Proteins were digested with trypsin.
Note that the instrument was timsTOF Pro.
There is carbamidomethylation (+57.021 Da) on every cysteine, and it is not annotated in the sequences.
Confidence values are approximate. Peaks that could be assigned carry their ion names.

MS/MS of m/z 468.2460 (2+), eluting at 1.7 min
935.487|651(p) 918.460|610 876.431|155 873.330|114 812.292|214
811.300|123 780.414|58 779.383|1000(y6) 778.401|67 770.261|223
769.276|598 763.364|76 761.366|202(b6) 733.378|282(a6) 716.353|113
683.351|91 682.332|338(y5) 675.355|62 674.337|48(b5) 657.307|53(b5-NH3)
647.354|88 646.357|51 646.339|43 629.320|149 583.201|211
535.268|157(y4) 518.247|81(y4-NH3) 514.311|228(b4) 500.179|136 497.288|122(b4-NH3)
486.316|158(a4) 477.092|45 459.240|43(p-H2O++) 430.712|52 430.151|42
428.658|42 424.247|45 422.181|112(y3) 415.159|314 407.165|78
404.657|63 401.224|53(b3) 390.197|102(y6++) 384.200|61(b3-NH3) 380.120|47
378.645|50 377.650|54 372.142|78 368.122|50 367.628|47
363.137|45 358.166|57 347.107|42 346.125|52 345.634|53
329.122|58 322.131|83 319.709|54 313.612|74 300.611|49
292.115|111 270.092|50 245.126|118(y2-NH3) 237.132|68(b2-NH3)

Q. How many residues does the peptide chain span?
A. 7 residues in total.

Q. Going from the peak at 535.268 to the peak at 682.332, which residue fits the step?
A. Here the gap is 147.064, a match for phenylalanine (F) with its residue mass of 147.068.

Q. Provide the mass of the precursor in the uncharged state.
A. 934.477 Da = 2 × (m/z − 1.00728).

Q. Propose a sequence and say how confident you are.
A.
* RPFLCSR [99%]

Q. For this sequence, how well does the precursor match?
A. From the calculated m/z, 468.2476, an error of -3.5 ppm follows.

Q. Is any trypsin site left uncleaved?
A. None.